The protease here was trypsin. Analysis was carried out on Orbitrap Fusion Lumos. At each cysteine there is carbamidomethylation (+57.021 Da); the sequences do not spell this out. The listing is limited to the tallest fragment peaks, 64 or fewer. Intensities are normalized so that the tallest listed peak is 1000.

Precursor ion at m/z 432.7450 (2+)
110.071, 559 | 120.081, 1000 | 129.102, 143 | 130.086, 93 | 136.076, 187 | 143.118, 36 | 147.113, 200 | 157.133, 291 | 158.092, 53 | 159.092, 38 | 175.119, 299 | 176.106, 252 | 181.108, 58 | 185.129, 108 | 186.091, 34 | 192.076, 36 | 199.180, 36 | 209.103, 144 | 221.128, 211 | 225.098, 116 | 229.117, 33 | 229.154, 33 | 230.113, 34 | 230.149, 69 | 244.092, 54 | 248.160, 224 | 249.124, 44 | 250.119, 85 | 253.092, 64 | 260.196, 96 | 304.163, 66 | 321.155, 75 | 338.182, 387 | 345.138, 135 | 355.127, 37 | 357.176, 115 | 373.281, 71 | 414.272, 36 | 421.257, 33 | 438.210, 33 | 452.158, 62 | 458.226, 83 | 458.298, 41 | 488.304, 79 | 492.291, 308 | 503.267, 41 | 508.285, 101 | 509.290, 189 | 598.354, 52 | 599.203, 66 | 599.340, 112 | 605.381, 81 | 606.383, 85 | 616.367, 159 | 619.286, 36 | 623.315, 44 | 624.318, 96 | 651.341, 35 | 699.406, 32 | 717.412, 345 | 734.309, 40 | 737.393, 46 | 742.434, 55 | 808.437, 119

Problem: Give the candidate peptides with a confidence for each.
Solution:
* FTQDLLK (firm)

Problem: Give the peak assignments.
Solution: 120.081 -> immonium F, 129.102 -> y1-H2O, 130.086 -> y1-NH3, 147.113 -> y1, 221.128 -> a2, 249.124 -> b2, 260.196 -> y2, 345.138 -> TQD internal, 357.176 -> QDL internal, 373.281 -> y3, 458.226 -> TQDL internal, 488.304 -> y4, 598.354 -> y5-H2O, 599.340 -> y5-NH3, 616.367 -> y5, 699.406 -> y6-H2O, 717.412 -> y6

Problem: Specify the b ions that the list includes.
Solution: b2.

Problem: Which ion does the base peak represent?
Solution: m/z 120.081 corresponds to immonium F, i.e. the immonium ion of phenylalanine.